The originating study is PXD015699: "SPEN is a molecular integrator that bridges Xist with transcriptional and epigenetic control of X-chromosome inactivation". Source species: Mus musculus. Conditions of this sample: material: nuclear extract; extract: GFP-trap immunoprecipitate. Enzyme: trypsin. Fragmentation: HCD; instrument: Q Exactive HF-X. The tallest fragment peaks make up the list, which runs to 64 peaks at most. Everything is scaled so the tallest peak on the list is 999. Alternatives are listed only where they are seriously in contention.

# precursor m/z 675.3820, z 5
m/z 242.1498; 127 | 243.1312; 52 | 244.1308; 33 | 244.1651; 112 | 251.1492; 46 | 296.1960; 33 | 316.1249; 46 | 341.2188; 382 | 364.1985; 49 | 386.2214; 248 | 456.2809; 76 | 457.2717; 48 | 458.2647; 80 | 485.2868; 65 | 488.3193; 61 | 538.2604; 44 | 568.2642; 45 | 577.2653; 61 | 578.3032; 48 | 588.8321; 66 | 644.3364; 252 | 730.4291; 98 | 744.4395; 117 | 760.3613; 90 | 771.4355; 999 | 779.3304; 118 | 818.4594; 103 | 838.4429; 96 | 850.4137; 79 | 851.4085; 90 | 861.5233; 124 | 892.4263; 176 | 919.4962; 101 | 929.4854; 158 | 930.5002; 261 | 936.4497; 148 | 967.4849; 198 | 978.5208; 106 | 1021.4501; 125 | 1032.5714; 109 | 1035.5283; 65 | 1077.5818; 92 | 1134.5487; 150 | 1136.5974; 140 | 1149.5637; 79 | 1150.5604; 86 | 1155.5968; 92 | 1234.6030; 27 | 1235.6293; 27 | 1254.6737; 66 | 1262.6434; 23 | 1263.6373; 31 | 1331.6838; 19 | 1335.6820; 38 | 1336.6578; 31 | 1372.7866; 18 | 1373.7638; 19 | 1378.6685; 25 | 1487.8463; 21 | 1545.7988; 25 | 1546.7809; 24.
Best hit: VDKIITPLNKDHIPITDSPVVVQQHMLPPK - probable, 90%
Molecular formula: C153H254N40O43S | Mass error: +2.9 ppm | Intensity explained: 18% | Protein match: Nuclear pore complex protein Nup155 (Nup155, Q99P88) | Protein positions: 469-498 | Observed mass: 3371.874 Da
Peak labels: 341.2188 is y3+; 744.4395 is b13++; 244.1651 is y2+; 978.5208 is y8+; 838.4429 is y15++; 1077.5818 is y9+; 458.2647 is y12+++; 456.2809 is b4+; 588.8321 is y10++; 1487.8463 is b13+; 1372.7866 is y12+